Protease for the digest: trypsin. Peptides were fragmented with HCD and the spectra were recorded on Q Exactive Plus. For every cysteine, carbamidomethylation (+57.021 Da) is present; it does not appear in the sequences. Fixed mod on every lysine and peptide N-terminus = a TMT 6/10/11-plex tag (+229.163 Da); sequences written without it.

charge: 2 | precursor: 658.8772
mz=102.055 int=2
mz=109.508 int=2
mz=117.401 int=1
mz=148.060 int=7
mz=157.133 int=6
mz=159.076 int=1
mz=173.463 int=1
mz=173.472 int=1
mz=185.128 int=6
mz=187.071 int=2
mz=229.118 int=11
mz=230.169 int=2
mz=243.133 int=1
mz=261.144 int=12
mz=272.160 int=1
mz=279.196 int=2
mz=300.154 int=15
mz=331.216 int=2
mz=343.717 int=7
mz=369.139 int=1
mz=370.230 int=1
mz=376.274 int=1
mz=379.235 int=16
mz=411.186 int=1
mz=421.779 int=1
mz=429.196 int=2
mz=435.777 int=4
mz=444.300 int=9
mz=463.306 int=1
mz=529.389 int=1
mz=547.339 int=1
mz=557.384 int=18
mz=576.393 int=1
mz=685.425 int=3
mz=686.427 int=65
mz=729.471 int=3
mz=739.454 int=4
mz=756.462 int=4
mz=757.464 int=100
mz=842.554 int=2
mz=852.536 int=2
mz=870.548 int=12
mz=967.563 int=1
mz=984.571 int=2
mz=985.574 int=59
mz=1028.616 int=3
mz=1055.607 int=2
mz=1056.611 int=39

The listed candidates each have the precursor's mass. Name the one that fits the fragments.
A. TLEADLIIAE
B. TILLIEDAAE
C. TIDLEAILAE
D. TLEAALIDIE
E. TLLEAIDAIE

Choice E (TLLEAIDAIE). b and y ions matched in the spectrum: 4 for A, 4 for B, 4 for C, 5 for D and 10 for E.

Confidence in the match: very strong
Annotation: immonium E at 102.055 | y1+ at 148.060 | int AI-CO at 157.133 | int DA-CO at 159.076 | int AI at 185.128 | int DA at 187.071 | int ID at 229.118 | intact tag at 230.169 | y2-H2O+ at 243.133 | y2+ at 261.144 | int AID at 300.154 | b1+ at 331.216 | y4-H2O+ at 429.196 | b2+ at 444.300 | a3+ at 529.389 | b3+ at 557.384 | b4+ at 686.427 | a5+ at 729.471 | b5-H2O+ at 739.454 | b5+ at 757.464 | a6+ at 842.554 | b6-H2O+ at 852.536 | b6+ at 870.548 | b7-H2O+ at 967.563 | b7+ at 985.574 | a8+ at 1028.616 | b8+ at 1056.611